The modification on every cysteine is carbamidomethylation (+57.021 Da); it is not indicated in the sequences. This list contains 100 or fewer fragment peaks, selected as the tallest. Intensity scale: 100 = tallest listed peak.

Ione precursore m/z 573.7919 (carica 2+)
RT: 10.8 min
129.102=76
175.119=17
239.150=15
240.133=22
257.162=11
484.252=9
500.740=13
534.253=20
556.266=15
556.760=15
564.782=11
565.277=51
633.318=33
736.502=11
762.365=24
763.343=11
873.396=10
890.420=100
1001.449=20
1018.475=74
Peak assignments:
y1	175.119
y4	534.253
y5	633.318
y6	762.365
y7	890.420
y8	1018.475
b2	257.162
y7-NH3	873.396
y8-NH3	1001.449
y8-H2O^2	500.740
b2-H2O	239.150
b2-NH3	240.133
parent-H2O^2	564.782
parent-NH3^2	565.277
ID: KQQEVETER
Est. probability: 99%
Other possibilities: none close
Theoretical neutral mass: 1145.5677 Da | Explained intensity: 76% | Bonds covered: 6 of 8 | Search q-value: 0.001 | From protein: CAHS16 (RvY_18645-1, A0A1D1W6J1) | Residues: 127-135 | Measured neutral mass: 1145.569 Da | Order taken from the database: E6-E8

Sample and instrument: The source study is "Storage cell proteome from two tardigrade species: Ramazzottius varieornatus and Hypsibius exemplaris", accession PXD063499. The study covers Ramazzottius varieornatus and Hypsibius exemplaris. Peptides were produced with trypsin as the protease. The fragmentation method was HCD, and the measurements were made on Orbitrap Exploris 480.